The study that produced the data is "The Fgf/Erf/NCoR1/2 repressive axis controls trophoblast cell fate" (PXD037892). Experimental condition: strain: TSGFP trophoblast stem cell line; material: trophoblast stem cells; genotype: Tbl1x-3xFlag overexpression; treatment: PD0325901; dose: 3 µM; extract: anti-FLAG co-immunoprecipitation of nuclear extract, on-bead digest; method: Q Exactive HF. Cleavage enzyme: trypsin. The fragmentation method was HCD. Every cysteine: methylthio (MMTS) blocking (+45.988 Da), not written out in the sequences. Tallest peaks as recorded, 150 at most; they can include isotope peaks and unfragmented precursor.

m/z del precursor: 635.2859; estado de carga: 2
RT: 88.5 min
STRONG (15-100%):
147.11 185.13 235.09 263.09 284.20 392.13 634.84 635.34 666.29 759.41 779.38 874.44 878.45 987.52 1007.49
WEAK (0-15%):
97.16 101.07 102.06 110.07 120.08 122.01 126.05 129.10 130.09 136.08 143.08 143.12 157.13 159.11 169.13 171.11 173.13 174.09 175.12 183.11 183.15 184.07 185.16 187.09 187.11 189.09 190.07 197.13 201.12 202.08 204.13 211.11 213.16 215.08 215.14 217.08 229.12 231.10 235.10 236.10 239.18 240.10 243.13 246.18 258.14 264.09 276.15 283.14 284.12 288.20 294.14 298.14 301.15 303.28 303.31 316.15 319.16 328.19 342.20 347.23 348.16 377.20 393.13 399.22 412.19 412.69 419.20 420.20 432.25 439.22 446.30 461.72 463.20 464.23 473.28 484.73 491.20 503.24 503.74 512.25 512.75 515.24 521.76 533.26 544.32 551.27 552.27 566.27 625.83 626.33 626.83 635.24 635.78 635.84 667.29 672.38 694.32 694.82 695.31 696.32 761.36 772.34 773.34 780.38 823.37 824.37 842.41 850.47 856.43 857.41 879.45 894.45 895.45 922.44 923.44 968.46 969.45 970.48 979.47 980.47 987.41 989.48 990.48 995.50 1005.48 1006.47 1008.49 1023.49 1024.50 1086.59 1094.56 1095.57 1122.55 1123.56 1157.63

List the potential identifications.
CIEVLDSSTEK (0.99)

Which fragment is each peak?
102.06 immonium E, 122.01 a1, 129.10 y1-H2O, 130.09 y1-NH3, 147.11 y1, 185.16 internal VL-CO, 189.09 internal ST, 201.12 internal EV-CO, 211.11 internal EV-H2O, 213.16 internal VL, 215.14 internal IE-CO, 229.12 internal EV, 231.10 internal TE, 235.09 a2, 236.10 a2 M+1, 243.13 internal IE, 258.14 y2-H2O, 263.09 b2, 264.09 b2 M+1, 276.15 y2, 298.14 internal LDS-H2O, 316.15 internal LDS, 328.19 internal VLD, 342.20 internal IEV, 377.20 y3, 392.13 b3, 393.13 b3 M+1, 463.20 a4, 464.23 y4, 491.20 b4, 533.26 y5-H2O, 551.27 y5, 552.27 y5 M+1, 666.29 y6, 667.29 y6 M+1, 761.36 y7-H2O, 779.38 y7, 780.38 y7 M+1, 878.45 y8, 879.45 y8 M+1, 989.48 y9-H2O, 990.48 y9-H2O M+1, 1007.49 y9, 1008.49 y9 M+1